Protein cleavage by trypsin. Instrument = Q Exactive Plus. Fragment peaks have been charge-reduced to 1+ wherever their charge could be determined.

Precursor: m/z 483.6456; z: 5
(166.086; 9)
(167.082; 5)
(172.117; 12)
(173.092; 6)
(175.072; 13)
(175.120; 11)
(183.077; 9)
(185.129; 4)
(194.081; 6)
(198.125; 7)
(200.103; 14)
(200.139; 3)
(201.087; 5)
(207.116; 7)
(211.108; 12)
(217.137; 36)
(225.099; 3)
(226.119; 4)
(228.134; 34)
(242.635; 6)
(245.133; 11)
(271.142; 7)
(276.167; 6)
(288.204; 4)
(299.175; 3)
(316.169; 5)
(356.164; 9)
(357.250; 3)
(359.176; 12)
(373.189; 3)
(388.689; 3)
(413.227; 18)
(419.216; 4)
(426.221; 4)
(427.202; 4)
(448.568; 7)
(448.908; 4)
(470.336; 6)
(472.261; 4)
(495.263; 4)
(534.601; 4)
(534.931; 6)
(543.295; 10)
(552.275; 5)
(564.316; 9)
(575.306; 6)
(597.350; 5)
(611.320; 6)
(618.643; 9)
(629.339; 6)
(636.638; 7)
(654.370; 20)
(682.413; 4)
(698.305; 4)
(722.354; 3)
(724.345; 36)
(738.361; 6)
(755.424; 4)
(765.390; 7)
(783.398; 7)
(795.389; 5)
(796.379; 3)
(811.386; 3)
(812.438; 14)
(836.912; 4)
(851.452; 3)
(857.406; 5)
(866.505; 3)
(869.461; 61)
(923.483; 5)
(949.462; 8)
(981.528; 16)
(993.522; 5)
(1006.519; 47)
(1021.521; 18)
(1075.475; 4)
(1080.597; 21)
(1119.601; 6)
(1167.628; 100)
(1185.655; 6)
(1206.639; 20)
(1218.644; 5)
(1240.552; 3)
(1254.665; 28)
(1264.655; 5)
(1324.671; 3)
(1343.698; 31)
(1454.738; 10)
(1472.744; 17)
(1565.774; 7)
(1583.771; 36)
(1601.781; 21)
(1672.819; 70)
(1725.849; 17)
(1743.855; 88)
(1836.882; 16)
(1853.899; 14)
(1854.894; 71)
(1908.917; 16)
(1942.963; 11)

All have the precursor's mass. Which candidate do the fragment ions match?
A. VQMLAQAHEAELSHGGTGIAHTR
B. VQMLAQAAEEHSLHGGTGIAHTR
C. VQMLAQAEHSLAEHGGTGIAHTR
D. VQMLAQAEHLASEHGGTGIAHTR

Answer: B
A count of matched b and y ions gives 22 for A, 28 for B, 21 for C and 21 for D.

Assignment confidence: 99%
Ions assigned: y1 = 175.120, y2 = 276.167, y3 = 413.227, y3++ = 207.116, y4++ = 242.635, y5 = 597.350, y5++ = 299.175, y6 = 654.370, y7 = 755.424, y8 = 812.438, y9 = 869.461, y10 = 1006.519, y11 = 1119.601, y12 = 1206.639, y13 = 1343.698, y13+++ = 448.568, y14 = 1472.744, y15 = 1601.781, y15+++ = 534.601, y16 = 1672.819, y16++ = 836.912, y17 = 1743.855, y19 = 1942.963, b2 = 228.134, b3 = 359.176, b4 = 472.261, b5 = 543.295, b15+++ = 534.931, y9-H2O = 851.452, y14-H2O = 1454.738, y15-H2O = 1583.771, y17-H2O = 1725.849, y18-H2O = 1853.899, y18-NH3 = 1854.894, b2-NH3 = 211.108, a2 = 200.139, internal AE-CO = 173.092, internal AE-H2O = 183.077, internal LA = 185.129, internal AQ = 200.103, internal AE = 201.087, internal ML-CO = 217.137, internal HS = 225.099, internal ML = 245.133, internal AQA = 271.142, internal MLA = 316.169, internal QML = 373.189